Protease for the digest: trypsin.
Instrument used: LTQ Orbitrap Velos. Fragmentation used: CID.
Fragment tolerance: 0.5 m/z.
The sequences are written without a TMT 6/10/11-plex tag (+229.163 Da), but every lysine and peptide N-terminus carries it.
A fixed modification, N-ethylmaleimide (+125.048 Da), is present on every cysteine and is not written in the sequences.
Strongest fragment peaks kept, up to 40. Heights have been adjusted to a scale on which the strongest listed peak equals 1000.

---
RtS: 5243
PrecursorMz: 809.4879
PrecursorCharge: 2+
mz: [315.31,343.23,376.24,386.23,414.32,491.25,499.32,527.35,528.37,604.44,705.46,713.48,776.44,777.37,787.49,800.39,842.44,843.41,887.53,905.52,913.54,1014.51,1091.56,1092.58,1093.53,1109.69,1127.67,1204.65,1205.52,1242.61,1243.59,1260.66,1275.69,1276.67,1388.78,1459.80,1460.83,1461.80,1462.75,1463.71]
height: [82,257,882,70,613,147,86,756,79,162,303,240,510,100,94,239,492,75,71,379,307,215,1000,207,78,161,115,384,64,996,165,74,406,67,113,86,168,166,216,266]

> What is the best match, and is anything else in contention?
  LAIWEATLDK (99%)

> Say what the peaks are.
1091.56 = y7+, 1242.61 = b9+, 376.24 = y1+, 527.35 = b3+, 414.32 = b2+, 776.44 = y5+, 842.44 = b5+, 1275.69 = y9+, 1204.65 = y8+, 905.52 = y6+, 913.54 = b6+, 705.46 = y4+, 343.23 = b1+, 713.48 = b4+, 800.39 = precursor-H2O++, 1014.51 = b7+, 1092.58 = y7+ 13C, 1243.59 = b9+ 13C, 604.44 = y3+, 1109.69 = b8-H2O+, 491.25 = y2+, 1127.67 = b8+, 777.37 = y5+ 13C, 499.32 = a3+, 315.31 = a1+, 528.37 = b3+ 13C, 843.41 = b5+ 13C, 887.53 = y6-H2O+, 386.23 = a2+, 1276.67 = y9+ 13C, 1205.52 = y8+ 13C

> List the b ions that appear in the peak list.
b1, b2, b3, b4, b5, b6, b7, b8 and b9.